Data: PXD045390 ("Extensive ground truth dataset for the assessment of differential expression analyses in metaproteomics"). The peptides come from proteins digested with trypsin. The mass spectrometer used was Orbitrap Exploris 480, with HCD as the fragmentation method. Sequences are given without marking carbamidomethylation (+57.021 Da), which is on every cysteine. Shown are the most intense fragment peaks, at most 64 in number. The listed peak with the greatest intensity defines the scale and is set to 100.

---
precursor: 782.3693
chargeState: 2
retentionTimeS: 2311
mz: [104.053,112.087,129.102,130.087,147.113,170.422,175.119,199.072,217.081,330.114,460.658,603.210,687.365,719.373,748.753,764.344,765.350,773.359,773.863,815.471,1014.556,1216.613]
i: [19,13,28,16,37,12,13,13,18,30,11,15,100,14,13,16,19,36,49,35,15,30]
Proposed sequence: ESMSDAQKPEGGSIK [0.90]
Modifications: none; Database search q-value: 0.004; Measured neutral mass: 1562.724 Da; Order taken from the database: E1-S2, S4-D5, A6-K8, P9-I14
Peak annotations: 147.113 y1, 687.365 y7, 1014.556 y10, 1216.613 y12, 217.081 b2, 129.102 y1-H2O, 130.087 y1-NH3, 199.072 b2-H2O, 330.114 b3-H2O, 603.210 b6-H2O, 773.359 prec-H2O^2+, 104.053 Imm-M, 773.863 prec-H2O^2+ iso1